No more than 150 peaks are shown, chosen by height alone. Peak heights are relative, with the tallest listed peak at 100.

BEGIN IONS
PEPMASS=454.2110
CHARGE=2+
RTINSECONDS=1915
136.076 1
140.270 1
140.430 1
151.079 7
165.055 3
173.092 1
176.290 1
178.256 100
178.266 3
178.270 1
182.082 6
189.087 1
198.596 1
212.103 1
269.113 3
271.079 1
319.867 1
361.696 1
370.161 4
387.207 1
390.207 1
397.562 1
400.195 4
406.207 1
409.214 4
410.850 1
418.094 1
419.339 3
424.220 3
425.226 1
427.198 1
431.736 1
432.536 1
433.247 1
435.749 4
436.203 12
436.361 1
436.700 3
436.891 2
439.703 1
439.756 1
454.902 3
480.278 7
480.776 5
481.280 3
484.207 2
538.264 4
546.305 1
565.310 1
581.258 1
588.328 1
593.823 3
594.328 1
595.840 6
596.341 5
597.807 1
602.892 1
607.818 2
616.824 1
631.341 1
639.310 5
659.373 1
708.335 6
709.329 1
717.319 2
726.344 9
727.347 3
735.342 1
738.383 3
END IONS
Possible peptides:
- ATGPPNTSY (very high, 99%)
Calculated mass: 906.4083 Da
Intensity explained: 20%
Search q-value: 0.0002
Protein match: Tumor susceptibility gene 101 protein (TSG101, Q99816)
Position in protein: 155-163
Residues the ladder does not order: A1-T2, G3-P4
Peak assignments:
136.076 imm Y
173.092 b2+
182.082 y1+
212.103 b3-H2O+
269.113 y2+
370.161 y3+
406.207 b5-H2O+
424.220 b5+
425.226 b5+ iso1
484.207 y4+
538.264 b6+
581.258 y5+
639.310 b7+
708.335 b8-H2O+
717.319 y7-H2O+
726.344 b8+
727.347 b8+ iso1

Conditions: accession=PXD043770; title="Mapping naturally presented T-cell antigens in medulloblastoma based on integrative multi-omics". The sample analysed here came from Homo sapiens. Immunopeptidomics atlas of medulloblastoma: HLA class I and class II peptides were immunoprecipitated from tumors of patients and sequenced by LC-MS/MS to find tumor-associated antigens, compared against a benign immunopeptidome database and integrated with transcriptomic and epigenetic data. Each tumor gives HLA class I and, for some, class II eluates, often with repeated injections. Conditions of this sample: material: brain tumor tissue; clinical group: medulloblastoma; extract: HLA class I immunoprecipitation (W6/32). The analysis was done without digesting the sample with a protease. Instrument: Orbitrap Fusion Lumos, CID.